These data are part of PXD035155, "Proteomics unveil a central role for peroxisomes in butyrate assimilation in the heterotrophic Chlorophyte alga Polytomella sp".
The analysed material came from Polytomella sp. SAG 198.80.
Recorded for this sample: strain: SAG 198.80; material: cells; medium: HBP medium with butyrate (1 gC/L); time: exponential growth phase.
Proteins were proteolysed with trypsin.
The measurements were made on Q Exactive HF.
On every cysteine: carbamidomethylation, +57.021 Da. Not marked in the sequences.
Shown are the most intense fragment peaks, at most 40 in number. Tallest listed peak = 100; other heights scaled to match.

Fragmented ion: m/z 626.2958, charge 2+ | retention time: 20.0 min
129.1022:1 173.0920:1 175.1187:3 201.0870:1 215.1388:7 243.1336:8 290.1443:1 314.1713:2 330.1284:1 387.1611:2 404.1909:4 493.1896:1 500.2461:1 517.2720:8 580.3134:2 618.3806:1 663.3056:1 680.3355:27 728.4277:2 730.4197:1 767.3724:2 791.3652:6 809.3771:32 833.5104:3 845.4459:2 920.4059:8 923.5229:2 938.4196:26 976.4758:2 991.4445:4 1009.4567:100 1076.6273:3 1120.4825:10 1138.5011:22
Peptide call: LEAEEYLNDR
Probability correct: 99%
PTMs: none
Theoretical neutral mass: 1250.5779 Da
Precursor mass error: -0.7 ppm
Intensity explained: 92%
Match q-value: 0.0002
Source protein: Aconitase/3-isopropylmalate dehydratase large subunit alpha/beta/alpha domain-containing protein (PPAR00522_LOCUS18566, A0A7S0YM73)
Position in protein: 38-47
Precursor neutral mass: 1250.577 Da
Order not shown by the fragments: none
Ions assigned: y8 1009.46; y6 809.38; y5 680.34; y7 938.42; y9 1138.50; y9-H2O 1120.48; y4 517.27; y7-H2O 920.41; b2 243.13; a2 215.14; y6-H2O 791.37; y8-H2O 991.44; y3 404.19; y1 175.12; b3 314.17; y3-NH3 387.16; int. EAE 330.13; int. EA-CO 173.09; int. EA 201.09; y5-NH3 663.31; y2 290.14; y4-NH3 500.25; int. AEEY 493.19